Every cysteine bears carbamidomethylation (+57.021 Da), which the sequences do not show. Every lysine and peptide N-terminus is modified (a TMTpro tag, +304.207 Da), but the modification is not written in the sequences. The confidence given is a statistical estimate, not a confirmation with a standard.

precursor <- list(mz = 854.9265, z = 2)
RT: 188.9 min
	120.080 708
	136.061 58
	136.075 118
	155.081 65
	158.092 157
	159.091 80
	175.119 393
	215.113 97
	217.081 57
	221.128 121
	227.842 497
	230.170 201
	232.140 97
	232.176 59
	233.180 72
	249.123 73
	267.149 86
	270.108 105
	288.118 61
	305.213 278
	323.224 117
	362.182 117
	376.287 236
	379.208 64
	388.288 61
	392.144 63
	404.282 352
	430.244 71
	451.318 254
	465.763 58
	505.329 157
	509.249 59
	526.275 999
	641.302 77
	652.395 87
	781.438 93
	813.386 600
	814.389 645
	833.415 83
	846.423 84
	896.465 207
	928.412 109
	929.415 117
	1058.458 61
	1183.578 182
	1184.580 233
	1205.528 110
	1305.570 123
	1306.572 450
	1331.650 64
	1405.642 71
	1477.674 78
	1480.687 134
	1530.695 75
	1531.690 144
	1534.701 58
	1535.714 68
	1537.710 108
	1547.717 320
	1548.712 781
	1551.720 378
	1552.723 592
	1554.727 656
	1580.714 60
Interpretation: VTFEDATDFFGR
Estimated confidence: very high, 99%
Modified residues: only the fixed ones | Chemical formula: C72[13C]7H114N16[15N]2O24 | Calculated mass: 1707.8429 Da | Error: -2.6 ppm | Share of listed intensity explained: 45% | Protein match: Nuclear receptor 2C2-associated protein (NR2C2AP, Q86WQ0) | Location: 115-126 | Organism: Homo sapiens | Neutral mass: 1707.838 Da
Identified fragments: {"y4": 526.275, "imm(F)": 120.080, "y7": 813.386, "y1": 175.119, "b1": 404.282, "intact tag": 305.213, "a1": 376.287, "b8 isotope": 1184.580, "b5": 896.465, "b8": 1183.578, "b2": 505.329, "y1-NH3": 158.092, "y11": 1305.570, "y8 isotope": 929.415, "y3-NH3": 362.182, "y8": 928.412, "int(DAT-H2O)": 270.108, "y2-NH3": 215.113, "y2": 232.140, "b4": 781.438, "b3": 652.395, "y5": 641.302, "y3": 379.208, "int(FED)": 392.144, "int(DAT)": 288.118, "y4-NH3": 509.249}

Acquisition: Origin (species): Homo sapiens. Conditions of this sample: method: TMTpro 18-plex, Orbitrap HCD MS2. Peptides were generated by digestion with trypsin. Method used for fragmentation: HCD.